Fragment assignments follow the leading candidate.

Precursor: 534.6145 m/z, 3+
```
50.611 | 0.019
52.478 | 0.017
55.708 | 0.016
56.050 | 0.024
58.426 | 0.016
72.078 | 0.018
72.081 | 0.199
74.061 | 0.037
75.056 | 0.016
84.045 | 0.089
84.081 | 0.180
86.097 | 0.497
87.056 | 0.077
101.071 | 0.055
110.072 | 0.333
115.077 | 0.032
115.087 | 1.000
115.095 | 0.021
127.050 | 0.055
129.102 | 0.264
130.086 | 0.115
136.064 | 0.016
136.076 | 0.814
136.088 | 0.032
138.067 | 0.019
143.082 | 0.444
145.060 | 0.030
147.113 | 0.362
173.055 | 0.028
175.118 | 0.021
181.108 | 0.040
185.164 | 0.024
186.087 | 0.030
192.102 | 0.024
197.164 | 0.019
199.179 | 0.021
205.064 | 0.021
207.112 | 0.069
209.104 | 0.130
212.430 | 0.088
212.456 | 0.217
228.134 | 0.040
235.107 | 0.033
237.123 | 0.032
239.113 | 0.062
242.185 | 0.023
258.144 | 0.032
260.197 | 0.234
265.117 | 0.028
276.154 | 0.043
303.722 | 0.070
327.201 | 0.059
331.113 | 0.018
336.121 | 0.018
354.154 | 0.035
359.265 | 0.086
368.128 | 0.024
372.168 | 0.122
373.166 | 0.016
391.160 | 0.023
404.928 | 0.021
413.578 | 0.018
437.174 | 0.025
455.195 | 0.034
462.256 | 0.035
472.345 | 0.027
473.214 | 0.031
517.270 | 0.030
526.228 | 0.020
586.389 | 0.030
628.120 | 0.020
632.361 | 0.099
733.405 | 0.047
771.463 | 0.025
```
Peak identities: 147.113 -> y1 | 74.061 -> y1 2+ | 260.197 -> y2 | 359.265 -> y3 | 472.345 -> y4 | 586.389 -> y5 | 771.463 -> y7 | 143.082 -> b2 | 129.102 -> y1-H2O | 130.086 -> y1-NH3 | 242.185 -> y2-H2O | 115.087 -> a2 | 145.060 -> DG-CO internal | 173.055 -> DG internal | 181.108 -> AH-CO internal | 186.087 -> GQ internal | 207.112 -> AY-CO internal | 209.104 -> AH internal | 228.134 -> NL internal | 235.107 -> AY internal | 239.113 -> HT internal | 327.201 -> NLV internal | 372.168 -> YAH internal | 473.214 -> YAHT internal | 72.081 -> imm V | 84.045 -> imm Q-NH3 | 84.081 -> imm K-NH3 | 86.097 -> imm L/I | 87.056 -> imm N | 101.071 -> imm Q | 110.072 -> imm H | 136.076 -> imm Y
Matches:
1) AAYAHTTDGQNLVIK | 0.99
Mods: none | Elemental formula: C70H112N20O23 | Mass error: +0.5 ppm | Intensity explained: 80% | Cleavages seen: 7 of 14 | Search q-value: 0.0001 | Organism: Fructobacillus tropaeoli

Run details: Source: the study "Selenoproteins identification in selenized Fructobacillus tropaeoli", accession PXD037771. The sample was sourced from Fructobacillus tropaeoli. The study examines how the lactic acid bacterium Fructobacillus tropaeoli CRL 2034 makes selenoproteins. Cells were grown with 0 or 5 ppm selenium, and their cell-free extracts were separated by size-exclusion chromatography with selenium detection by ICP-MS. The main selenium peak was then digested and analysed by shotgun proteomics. Sample details: strain: CRL 2034; material: cell-free extract; medium: MRSf; time: 24 h growth; extract: size-exclusion chromatography selenium peak fraction, trypsin digest. Protease for the digest: trypsin. The instrument in this experiment was Q Exactive HF; ions were fragmented by HCD.